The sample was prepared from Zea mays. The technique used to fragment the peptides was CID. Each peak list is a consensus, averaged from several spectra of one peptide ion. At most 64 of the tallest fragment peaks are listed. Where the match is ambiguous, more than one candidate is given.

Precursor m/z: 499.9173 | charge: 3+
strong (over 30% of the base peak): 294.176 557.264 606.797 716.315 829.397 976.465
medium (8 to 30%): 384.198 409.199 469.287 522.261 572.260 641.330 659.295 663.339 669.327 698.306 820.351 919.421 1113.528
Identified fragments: y2 = 294.176; y3 = 409.199; y4 = 572.260; y5 = 659.295; y6 = 716.315; y7 = 829.397; y8 = 976.465; y9 = 1113.528; y9^2 = 557.264; y10^2 = 606.797; y11^2 = 663.339; b5 = 522.261; b6 = 669.327; y6-H2O = 698.306; a6 = 641.330; VHF internal = 384.198
Proposed peptides:
#1 GDIVHFLGSYDFK (prob. 0.99)
Modified residues: none
Chemical formula: C71H100N16O20
Matched intensity: 93%